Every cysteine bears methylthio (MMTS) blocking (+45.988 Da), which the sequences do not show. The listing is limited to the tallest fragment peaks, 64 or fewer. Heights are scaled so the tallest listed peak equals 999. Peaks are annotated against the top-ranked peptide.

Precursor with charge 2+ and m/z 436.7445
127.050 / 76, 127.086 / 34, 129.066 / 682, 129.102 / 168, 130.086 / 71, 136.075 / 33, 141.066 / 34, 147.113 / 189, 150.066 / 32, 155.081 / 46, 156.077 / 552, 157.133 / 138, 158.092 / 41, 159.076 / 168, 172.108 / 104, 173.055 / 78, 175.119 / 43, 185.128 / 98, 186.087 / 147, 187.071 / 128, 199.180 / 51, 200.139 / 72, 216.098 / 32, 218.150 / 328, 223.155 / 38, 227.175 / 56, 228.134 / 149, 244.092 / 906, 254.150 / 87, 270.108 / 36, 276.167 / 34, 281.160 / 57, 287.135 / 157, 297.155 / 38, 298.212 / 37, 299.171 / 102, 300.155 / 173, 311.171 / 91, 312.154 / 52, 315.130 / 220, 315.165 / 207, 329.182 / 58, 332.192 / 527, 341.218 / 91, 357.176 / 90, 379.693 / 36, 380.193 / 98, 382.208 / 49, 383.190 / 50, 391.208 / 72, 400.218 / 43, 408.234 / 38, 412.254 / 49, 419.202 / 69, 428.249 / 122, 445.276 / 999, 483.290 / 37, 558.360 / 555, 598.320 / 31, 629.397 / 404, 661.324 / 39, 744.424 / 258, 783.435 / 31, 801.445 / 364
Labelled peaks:
y1: 147.11
y2: 218.15
y3: 332.19
y4: 445.28
y5: 558.36
y6: 629.40
y7: 744.42
y8: 801.45
b2: 129.07
b3: 244.09
b4: 315.13
y1-H2O: 129.10
y1-NH3: 130.09
y2-H2O: 200.14
y3-NH3: 315.17
y4-NH3: 428.25
y8-H2O: 783.44
a3: 216.10
a4: 287.14
internal AI-CO: 157.13
internal NA-CO: 158.09
internal DA-CO: 159.08
internal GD: 173.06
internal AI: 185.13
internal NA: 186.09
internal DA: 187.07
internal IL-CO: 199.18
internal IL: 227.18
internal LN: 228.13
internal AIL: 298.21
internal LNA: 299.17
internal DAI: 300.16
internal ILN: 341.22
internal GDAI: 357.18
internal AILN: 412.25
Match: AGDAILNAK (99%)
PTMs: none | Formula: C37H65N11O13 | Monoisotopic mass: 871.4763 Da | Error: -2.2 ppm | Intensity explained: 80% | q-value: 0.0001 | Protein: Rhodanese domain-containing protein (AXG93_4295s1340, A0A176WAV0) | Organism: Marchantia polymorpha | Observed mass: 871.474 Da

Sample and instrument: Sample: Marchantia polymorpha. The peptides come from proteins digested with trypsin. The peptide ions were fragmented by HCD; the mass spectrometer was Orbitrap Exploris 480.